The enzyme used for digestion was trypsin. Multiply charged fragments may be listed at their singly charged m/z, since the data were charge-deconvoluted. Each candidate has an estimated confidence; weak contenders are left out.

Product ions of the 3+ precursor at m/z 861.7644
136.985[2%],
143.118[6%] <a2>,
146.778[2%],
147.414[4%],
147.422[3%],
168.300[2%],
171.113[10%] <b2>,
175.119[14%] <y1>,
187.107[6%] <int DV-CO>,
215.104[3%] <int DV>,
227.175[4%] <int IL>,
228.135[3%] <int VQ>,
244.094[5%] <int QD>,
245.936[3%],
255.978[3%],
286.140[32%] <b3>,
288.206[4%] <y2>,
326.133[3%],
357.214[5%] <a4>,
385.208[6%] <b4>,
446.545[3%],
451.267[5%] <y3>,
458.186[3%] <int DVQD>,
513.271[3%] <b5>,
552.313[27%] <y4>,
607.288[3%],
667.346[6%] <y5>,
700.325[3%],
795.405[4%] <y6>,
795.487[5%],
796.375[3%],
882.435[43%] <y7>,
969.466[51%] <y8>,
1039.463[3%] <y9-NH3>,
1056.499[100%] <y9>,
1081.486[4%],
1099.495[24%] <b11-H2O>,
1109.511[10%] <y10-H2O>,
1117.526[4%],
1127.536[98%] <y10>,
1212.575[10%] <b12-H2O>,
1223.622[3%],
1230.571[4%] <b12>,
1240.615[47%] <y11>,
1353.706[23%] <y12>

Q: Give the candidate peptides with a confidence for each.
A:
* GLDVQDVDSSTILLASSSQDTYIR | 0.99

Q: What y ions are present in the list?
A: y1, y2, y3, y4, y5, y6, y7, y8, y9, y10, y11 and y12.

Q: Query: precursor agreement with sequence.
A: The calculated value is m/z 861.7643, and the resulting error is +0.1 ppm.

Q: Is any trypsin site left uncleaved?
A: Zero.